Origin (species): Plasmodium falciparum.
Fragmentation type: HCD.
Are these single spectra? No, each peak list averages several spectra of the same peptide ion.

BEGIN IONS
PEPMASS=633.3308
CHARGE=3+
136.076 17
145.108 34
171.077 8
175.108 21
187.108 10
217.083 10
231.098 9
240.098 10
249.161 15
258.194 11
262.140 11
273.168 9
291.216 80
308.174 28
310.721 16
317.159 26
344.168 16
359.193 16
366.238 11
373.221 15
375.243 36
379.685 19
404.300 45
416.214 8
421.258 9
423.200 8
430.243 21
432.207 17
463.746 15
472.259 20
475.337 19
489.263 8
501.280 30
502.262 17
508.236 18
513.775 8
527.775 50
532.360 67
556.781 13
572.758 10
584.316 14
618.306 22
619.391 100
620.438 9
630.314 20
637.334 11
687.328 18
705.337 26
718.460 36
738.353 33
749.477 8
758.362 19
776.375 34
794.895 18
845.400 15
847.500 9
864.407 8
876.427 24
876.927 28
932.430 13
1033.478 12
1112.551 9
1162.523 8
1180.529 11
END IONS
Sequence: (itraq4)-LAC(cam)ESASSTEVSGALK(itraq4)
Certainty: 99%
Mods: an iTRAQ 4-plex tag on the N-terminus, carbamidomethylation on C3 and an iTRAQ 4-plex tag on K16; Bonds covered: 12 of 15; Residues whose order the peaks leave open: A2-C3, S7-T9
Fragment annotation:
145.108: whole tag
187.108: VS internal
217.083: ES internal
231.098: TE internal
258.194: b1
291.216: y1
404.300: y2
475.337: y3
489.263: b3
532.360: y4
618.306: b4
619.391: y5
687.328: b5-H2O
705.337: b5
718.460: y6
758.362: b6-H2O
776.375: b6
845.400: b7-H2O
847.500: y7
932.430: b8-H2O
1033.478: b9-H2O
1162.523: b10-H2O
1180.529: b10